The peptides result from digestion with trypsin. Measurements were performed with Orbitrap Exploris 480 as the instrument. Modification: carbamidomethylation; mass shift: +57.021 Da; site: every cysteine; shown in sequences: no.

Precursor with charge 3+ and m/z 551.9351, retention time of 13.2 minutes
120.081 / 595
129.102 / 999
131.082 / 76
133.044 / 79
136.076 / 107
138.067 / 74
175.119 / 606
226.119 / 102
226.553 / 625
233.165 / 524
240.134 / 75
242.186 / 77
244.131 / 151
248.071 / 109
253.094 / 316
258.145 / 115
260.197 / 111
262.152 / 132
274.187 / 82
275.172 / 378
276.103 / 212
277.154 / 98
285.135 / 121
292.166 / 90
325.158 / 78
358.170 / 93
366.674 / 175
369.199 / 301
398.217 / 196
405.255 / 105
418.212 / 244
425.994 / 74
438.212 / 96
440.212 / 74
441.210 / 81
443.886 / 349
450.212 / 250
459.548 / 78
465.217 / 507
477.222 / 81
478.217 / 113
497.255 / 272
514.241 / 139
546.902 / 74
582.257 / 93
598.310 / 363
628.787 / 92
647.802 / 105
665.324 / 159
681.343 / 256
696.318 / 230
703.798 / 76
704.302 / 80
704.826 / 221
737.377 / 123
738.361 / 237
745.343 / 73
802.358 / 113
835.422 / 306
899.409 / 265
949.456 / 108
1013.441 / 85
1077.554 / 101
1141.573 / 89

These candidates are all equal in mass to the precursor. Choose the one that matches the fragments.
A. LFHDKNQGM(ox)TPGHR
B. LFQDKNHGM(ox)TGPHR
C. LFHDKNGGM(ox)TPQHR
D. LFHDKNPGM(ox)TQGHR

LFHDKNPGM(ox)TQGHR, labeled D.

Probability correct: 0.99
Matched peaks:
175.119,y1
369.199,y3
497.255,y4
598.310,y5
745.343,y6
802.358,y7
899.409,y8
450.212,y8²⁺
1013.441,y9
1141.573,y10
628.787,y11²⁺
465.217,y12³⁺
514.241,y13³⁺
398.217,b3
681.343,y6-CH4SO
441.210,y8-H2O²⁺
949.456,y9-CH4SO
1077.554,y10-CH4SO
737.377,b6-H2O
738.361,b6-NH3
835.422,b7-NH3
418.212,b7-NH3²⁺
233.165,a2
358.170,int DKN
120.081,imm F